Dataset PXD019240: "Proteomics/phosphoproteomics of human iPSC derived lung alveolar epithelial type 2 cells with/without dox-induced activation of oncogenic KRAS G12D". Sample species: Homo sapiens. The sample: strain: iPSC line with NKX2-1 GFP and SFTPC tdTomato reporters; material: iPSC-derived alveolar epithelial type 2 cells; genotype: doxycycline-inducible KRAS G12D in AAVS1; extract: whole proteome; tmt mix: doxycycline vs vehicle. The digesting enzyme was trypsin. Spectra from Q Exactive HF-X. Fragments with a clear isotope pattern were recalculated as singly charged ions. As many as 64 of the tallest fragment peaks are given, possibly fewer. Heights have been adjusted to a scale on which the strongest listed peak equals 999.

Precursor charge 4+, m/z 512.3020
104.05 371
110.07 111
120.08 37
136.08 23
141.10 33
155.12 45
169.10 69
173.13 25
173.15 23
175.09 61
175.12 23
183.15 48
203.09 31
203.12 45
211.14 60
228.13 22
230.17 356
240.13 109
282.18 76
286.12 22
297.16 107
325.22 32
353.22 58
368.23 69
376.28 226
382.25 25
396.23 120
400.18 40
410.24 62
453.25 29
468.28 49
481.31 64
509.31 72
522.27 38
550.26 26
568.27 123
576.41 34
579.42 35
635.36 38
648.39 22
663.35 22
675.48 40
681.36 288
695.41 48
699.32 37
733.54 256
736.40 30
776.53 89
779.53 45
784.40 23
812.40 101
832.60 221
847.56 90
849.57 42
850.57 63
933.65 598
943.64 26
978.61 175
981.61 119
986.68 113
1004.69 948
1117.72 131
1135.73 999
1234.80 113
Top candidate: LPAAGVGDMVMATVK(tmt)K(tmt), probability 0.99
Chemical formula: C85[13C]8H162N20[15N]2O24S2
Calculated monoisotopic mass: 2045.1783 Da
Error: +0.3 ppm
Matched intensity: 78%
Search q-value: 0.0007
Order not shown by the fragments: L1-P2, G7-D8
Peak labels:
1135.73,y6
1004.69,y5
933.65,y4
104.05,M immonium
230.17,intact tag
681.36,b8
733.54,y2
376.28,y1
832.60,y3
1117.72,y6-18
396.23,internal PAAGV
986.68,y5-18
1234.80,y7
240.13,internal PAA
297.16,internal PAAG
812.40,b9
282.18,b3
509.31,b6
169.10,internal PA
481.31,a6
410.24,b5
175.09,internal MA-28
211.14,b2
353.22,b4
183.15,a2
141.10,internal PA-28
325.22,a4
203.09,internal MA
453.25,internal PAAGVG
382.25,a5
784.40,a9
228.13,internal AGV
663.35,b8-18